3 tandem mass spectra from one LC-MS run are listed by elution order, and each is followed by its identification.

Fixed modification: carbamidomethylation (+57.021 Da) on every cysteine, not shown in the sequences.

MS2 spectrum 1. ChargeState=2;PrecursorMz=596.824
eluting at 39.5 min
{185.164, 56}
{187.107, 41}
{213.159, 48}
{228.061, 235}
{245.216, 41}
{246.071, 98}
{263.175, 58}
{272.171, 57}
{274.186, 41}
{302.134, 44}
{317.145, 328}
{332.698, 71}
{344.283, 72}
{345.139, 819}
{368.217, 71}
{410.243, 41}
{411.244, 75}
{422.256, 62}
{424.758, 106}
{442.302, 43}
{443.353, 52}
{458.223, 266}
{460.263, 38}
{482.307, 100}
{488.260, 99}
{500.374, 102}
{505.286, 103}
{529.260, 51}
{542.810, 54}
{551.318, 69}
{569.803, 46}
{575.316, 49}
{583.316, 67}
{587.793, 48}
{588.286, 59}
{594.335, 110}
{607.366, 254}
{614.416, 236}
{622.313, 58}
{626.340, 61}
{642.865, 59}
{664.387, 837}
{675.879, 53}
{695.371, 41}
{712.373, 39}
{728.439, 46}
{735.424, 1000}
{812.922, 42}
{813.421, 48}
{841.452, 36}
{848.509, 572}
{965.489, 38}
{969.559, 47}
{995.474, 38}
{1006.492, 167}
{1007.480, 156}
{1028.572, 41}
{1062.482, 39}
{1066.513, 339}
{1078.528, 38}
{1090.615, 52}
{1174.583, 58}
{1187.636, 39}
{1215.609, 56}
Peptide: [Carbamyl]-SDVLAGPVHVR
P(correct): 0.99
Alternative assignments: n/a
Modifications: carbamylation on the N-terminus
Explained intensity: 60%
Protein match: Protein Shroom3 (SHROOM3, Q8TF72)
Identified fragments:
{185.164, 56} internal VL-CO
{187.107, 41} ?
{213.159, 48} internal VL
{228.061, 235} b2-H2O
{245.216, 41} ?
{246.071, 98} b2
{263.175, 58} ?
{272.171, 57} ?
{274.186, 41} y2
{302.134, 44} ?
{317.145, 328} a3
{332.698, 71} y6++
{344.283, 72} ?
{345.139, 819} b3
{368.217, 71} y7++
{410.243, 41} ?
{411.244, 75} y3
{422.256, 62} ?
{424.758, 106} y8++
{442.302, 43} ?
{443.353, 52} ?
{458.223, 266} b4
{460.263, 38} ?
{482.307, 100} ?
{488.260, 99} ?
{500.374, 102} ?
{505.286, 103} ?
{529.260, 51} b5
{542.810, 54} ?
{551.318, 69} ?
{569.803, 46} ?
{575.316, 49} ?
{583.316, 67} ?
{587.793, 48} ?
{588.286, 59} ?
{594.335, 110} ?
{607.366, 254} y5
{614.416, 236} ?
{622.313, 58} ?
{626.340, 61} ?
{642.865, 59} ?
{664.387, 837} y6
{675.879, 53} ?
{695.371, 41} ?
{712.373, 39} ?
{728.439, 46} ?
{735.424, 1000} y7
{812.922, 42} ?
{813.421, 48} ?
{841.452, 36} ?
{848.509, 572} y8
{965.489, 38} ?
{969.559, 47} ?
{995.474, 38} ?
{1006.492, 167} ?
{1007.480, 156} ?
{1028.572, 41} ?
{1062.482, 39} ?
{1066.513, 339} ?
{1078.528, 38} ?
{1090.615, 52} ?
{1174.583, 58} ?
{1187.636, 39} ?
{1215.609, 56} ?

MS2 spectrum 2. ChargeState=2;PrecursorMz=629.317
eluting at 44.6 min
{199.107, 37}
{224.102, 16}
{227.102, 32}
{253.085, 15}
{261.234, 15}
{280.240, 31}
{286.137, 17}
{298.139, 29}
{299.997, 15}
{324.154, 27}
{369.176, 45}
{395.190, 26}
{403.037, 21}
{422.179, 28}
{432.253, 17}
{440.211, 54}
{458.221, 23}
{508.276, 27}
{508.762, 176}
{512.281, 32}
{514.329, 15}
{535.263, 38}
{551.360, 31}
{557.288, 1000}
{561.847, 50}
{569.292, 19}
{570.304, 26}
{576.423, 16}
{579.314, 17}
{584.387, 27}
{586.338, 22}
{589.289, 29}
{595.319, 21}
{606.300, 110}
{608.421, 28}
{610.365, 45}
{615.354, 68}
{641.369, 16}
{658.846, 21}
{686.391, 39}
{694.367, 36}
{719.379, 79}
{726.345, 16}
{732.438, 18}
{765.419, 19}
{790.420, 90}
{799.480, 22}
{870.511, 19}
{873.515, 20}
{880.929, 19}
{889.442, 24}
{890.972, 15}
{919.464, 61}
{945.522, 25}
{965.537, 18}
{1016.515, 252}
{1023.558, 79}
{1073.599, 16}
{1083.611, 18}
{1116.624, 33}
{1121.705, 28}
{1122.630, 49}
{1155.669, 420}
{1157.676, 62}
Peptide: [Carbamyl]-TPPEAIALCSR
P(correct): 0.99
Alternative assignments: n/a
Modifications: carbamylation on the N-terminus
Explained intensity: 54%
Protein match: Glycogen synthase kinase-3 beta (GSK3B, P49841)
Identified fragments:
{199.107, 37} internal PE-CO
{224.102, 16} b2-H2O
{227.102, 32} internal PE
{253.085, 15} ?
{261.234, 15} ?
{280.240, 31} ?
{286.137, 17} ?
{298.139, 29} internal PEA
{299.997, 15} ?
{324.154, 27} internal PPE
{369.176, 45} ?
{395.190, 26} internal PPEA
{403.037, 21} ?
{422.179, 28} y3
{432.253, 17} ?
{440.211, 54} ?
{458.221, 23} ?
{508.276, 27} internal PPEAI
{508.762, 176} y9++
{512.281, 32} ?
{514.329, 15} ?
{535.263, 38} y4
{551.360, 31} ?
{557.288, 1000} y10++
{561.847, 50} ?
{569.292, 19} ?
{570.304, 26} ?
{576.423, 16} ?
{579.314, 17} internal PPEAIA
{584.387, 27} ?
{586.338, 22} ?
{589.289, 29} ?
{595.319, 21} ?
{606.300, 110} y5
{608.421, 28} ?
{610.365, 45} ?
{615.354, 68} ?
{641.369, 16} ?
{658.846, 21} ?
{686.391, 39} ?
{694.367, 36} ?
{719.379, 79} y6
{726.345, 16} ?
{732.438, 18} ?
{765.419, 19} ?
{790.420, 90} y7
{799.480, 22} ?
{870.511, 19} ?
{873.515, 20} ?
{880.929, 19} ?
{889.442, 24} ?
{890.972, 15} ?
{919.464, 61} y8
{945.522, 25} ?
{965.537, 18} ?
{1016.515, 252} y9
{1023.558, 79} ?
{1073.599, 16} ?
{1083.611, 18} ?
{1116.624, 33} ?
{1121.705, 28} ?
{1122.630, 49} ?
{1155.669, 420} ?
{1157.676, 62} ?

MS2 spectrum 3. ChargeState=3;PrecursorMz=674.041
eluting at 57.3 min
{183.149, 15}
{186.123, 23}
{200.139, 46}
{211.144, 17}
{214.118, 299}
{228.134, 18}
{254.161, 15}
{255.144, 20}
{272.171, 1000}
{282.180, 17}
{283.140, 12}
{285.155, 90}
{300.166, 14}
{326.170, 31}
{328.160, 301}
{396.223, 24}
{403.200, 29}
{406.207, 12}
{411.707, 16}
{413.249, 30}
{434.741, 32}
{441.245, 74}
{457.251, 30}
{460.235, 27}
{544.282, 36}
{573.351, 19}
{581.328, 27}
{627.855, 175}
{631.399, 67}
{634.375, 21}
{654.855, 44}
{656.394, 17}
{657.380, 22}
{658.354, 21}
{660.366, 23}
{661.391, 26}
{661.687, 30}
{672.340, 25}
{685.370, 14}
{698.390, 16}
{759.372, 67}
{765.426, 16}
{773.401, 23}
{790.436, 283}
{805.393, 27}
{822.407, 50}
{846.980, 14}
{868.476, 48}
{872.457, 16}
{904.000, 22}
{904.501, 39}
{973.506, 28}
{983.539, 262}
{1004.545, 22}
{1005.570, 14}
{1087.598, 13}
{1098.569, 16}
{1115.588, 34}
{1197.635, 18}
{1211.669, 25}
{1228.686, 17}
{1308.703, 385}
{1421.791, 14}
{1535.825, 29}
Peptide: [Carbamyl]-AVNIPLDPLPGHPLRDPR
P(correct): 0.90
Alternative assignments: n/a
Modifications: carbamylation on the N-terminus
Explained intensity: 58%
Protein match: Zinc finger CCCH domain-containing protein 4 (ZC3H4, Q9UPT8)
Identified fragments:
{183.149, 15} internal IP-CO
{186.123, 23} a2
{200.139, 46} internal NI-CO
{211.144, 17} internal IP
{214.118, 299} b2
{228.134, 18} internal NI
{254.161, 15} y2-H2O
{255.144, 20} y2-NH3
{272.171, 1000} y2
{282.180, 17} ?
{283.140, 12} ?
{285.155, 90} ?
{300.166, 14} a3
{326.170, 31} internal PLD
{328.160, 301} b3
{396.223, 24} ?
{403.200, 29} ?
{406.207, 12} ?
{411.707, 16} ?
{413.249, 30} a4
{434.741, 32} ?
{441.245, 74} b4
{457.251, 30} ?
{460.235, 27} ?
{544.282, 36} ?
{573.351, 19} ?
{581.328, 27} ?
{627.855, 175} y11++
{631.399, 67} ?
{634.375, 21} ?
{654.855, 44} ?
{656.394, 17} ?
{657.380, 22} ?
{658.354, 21} ?
{660.366, 23} ?
{661.391, 26} ?
{661.687, 30} ?
{672.340, 25} ?
{685.370, 14} y12++
{698.390, 16} ?
{759.372, 67} ?
{765.426, 16} ?
{773.401, 23} ?
{790.436, 283} y14++
{805.393, 27} ?
{822.407, 50} ?
{846.980, 14} y15++
{868.476, 48} ?
{872.457, 16} ?
{904.000, 22} y16++
{904.501, 39} y16++ iso1
{973.506, 28} ?
{983.539, 262} ?
{1004.545, 22} ?
{1005.570, 14} ?
{1087.598, 13} ?
{1098.569, 16} ?
{1115.588, 34} ?
{1197.635, 18} ?
{1211.669, 25} ?
{1228.686, 17} ?
{1308.703, 385} ?
{1421.791, 14} ?
{1535.825, 29} ?

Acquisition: Taxon: Homo sapiens. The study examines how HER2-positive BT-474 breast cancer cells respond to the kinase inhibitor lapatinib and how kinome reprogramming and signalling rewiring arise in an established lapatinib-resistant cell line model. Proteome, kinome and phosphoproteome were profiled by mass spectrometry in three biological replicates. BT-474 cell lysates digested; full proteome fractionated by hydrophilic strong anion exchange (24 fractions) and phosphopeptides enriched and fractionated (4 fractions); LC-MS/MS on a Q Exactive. Sample details: strain: BT-474; material: cultured breast cancer cells; extract: full proteome, hydrophilic strong anion exchange fractionation; fraction: 4. The protease used was trypsin. The technique used to fragment the peptides was HCD.